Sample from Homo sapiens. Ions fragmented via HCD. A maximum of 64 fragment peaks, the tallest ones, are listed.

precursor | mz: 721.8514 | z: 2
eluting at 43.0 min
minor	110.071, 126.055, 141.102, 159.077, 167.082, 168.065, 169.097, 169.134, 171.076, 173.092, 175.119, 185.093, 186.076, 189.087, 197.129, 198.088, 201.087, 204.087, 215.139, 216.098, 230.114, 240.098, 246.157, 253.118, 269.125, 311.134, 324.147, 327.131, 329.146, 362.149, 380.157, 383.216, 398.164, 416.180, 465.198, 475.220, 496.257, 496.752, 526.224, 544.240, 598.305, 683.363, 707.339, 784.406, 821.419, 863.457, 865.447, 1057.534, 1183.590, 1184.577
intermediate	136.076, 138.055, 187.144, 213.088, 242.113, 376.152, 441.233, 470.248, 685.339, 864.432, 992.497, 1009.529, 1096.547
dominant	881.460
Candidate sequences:
- ASTSSQPVSQSHAR	almost certain, 99%
Mods: none; Molecular formula: C57H95N21O23; Calculated monoisotopic mass: 1441.6910 Da; Precursor mass error: -1.9 ppm; Explained intensity: 67%; Cleavages seen: 12 of 13; From protein: Arf-GAP domain and FG repeat-containing protein 2 (AGFG2, O95081); Location: 190-203; Neutral mass: 1441.688 Da
Interpreted peaks: 110.07 is immonium H; 159.08 is b2; 169.13 is PV-CO internal; 171.08 is ST-H2O internal; 175.12 is y1; 189.09 is ST internal; 197.13 is PV internal; 198.09 is SQ-H2O internal; 216.10 is SQ internal; 242.11 is b3-H2O; 246.16 is y2; 329.15 is b4-H2O; 383.22 is y3; 416.18 is b5-H2O; 441.23 is y8²⁺; 470.25 is y4; 496.26 is y9-H2O²⁺; 496.75 is y9-NH3²⁺; 544.24 is b6-H2O; 598.31 is y5; 685.34 is y6; 784.41 is y7; 863.46 is y8-H2O; 864.43 is y8-NH3; 881.46 is y8; 992.50 is y9-NH3; 1009.53 is y9; 1096.55 is y10; 1183.59 is y11